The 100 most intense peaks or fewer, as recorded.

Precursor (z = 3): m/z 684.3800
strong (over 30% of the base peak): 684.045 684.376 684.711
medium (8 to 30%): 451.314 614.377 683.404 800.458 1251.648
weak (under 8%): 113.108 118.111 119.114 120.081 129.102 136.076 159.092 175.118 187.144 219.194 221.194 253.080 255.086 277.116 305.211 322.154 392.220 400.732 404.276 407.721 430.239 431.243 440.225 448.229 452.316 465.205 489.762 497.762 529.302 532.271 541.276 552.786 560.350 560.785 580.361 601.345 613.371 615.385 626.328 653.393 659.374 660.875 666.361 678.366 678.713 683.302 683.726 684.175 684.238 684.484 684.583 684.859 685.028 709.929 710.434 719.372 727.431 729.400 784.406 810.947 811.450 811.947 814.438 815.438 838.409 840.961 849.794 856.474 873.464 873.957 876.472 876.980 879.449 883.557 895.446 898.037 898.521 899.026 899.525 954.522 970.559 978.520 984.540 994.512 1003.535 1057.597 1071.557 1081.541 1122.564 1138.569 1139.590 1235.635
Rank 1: [+304.2054]-VAM[+31.9898]EAGVSGLWYK[+304.2054] [0.90]
Modified residues: an iTRAQ 8-plex tag on the N-terminus, dioxidation on M3 and an iTRAQ 8-plex tag on K13; Chemical formula: C79[13C]14H147N21[15N]2O26S; Calculated monoisotopic mass: 2050.1019 Da; Precursor mass error: +7.9 ppm; Share of listed intensity explained: 17%; Bond coverage: 8 of 12; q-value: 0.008; From protein: Transketolase (PTTT1_LOCUS46362, A0A8J9SVE5); Residues: 628-640; Taxon: Phaeodactylum tricornutum; Neutral mass: 2050.118 Da
Fragment assignments: 113.11 is tag reporter, 118.11 is tag reporter, 119.11 is tag reporter, 136.08 is immonium Y, 159.09 is immonium W, 305.21 is whole tag, 392.22 is y3-NH3^2, 400.73 is y3^2, 404.28 is b1, 451.31 is y1, 452.32 is y1 13C, 529.30 is y6^2, 614.38 is y2, 615.39 is y2 13C, 678.37 is precursor-H2O^3, 800.46 is y3, 895.45 is b6, 970.56 is y5, 994.51 is b7, 1057.60 is y6, 1081.54 is b8, 1138.57 is b9, 1251.65 is b10

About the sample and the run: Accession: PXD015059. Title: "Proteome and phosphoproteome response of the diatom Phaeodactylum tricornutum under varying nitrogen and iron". Organism(s): Phaeodactylum tricornutum. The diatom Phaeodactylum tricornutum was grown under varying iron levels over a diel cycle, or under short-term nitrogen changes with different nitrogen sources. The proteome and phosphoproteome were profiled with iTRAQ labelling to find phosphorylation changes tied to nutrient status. The sample: material: cells. The proteins had been digested by trypsin. Measured on LTQ Orbitrap Velos.